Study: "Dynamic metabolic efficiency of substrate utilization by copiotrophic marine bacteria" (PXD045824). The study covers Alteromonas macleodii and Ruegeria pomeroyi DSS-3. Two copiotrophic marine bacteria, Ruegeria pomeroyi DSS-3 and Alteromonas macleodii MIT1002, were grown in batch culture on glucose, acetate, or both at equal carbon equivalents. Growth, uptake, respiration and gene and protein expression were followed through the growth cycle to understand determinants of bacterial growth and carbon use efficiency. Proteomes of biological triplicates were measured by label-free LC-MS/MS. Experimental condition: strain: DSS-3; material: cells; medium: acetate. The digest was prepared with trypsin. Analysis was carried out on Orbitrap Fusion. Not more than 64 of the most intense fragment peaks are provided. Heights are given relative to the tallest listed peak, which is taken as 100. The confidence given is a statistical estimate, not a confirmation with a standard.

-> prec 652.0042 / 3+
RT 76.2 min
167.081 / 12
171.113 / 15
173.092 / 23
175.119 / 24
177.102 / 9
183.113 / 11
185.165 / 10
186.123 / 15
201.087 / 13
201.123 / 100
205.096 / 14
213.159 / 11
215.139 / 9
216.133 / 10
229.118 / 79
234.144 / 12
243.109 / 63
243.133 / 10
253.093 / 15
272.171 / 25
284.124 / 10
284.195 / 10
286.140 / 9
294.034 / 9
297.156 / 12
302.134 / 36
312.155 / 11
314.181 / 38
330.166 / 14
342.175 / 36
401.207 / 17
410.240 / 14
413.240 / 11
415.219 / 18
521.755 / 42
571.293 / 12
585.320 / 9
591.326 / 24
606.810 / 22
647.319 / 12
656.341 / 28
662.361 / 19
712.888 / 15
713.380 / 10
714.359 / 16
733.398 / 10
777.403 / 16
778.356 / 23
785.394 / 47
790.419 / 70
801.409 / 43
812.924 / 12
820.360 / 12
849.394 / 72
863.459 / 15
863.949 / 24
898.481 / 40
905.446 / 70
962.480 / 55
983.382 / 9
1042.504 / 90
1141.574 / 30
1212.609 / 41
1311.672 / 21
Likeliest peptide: VETAEIVAVHDGAAGPVYR
Certainty: high, 99%
Other possibilities: none found
Theoretical neutral mass: 1952.9956 Da
Intensity explained: 59%
Bonds covered: 14 of 18
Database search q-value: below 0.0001
Species: Ruegeria pomeroyi
Neutral mass: 1952.991 Da
Fragment matches:
171.113,VA internal
173.092,TA internal
175.119,y1
185.165,IV-CO internal
201.087,AE internal
201.123,a2
213.159,IV internal
215.139,EI-CO internal
229.118,b2
243.133,EI internal
253.093,HD internal
284.124,ETA-H2O internal
284.195,IVA internal
297.156,AAGP internal
302.134,ETA internal
312.155,b3-H2O
330.166,b3
401.207,b4
413.240,AEIV internal
415.219,TAEI internal
521.755,y10^2
571.293,y11^2
591.326,y5
606.810,y12^2
656.341,y13^2
662.361,y6
712.888,y14^2
733.398,y7
777.403,y15^2
790.419,y8
812.924,y16^2
905.446,y9
1042.504,y10
1141.574,y11
1212.609,y12
1311.672,y13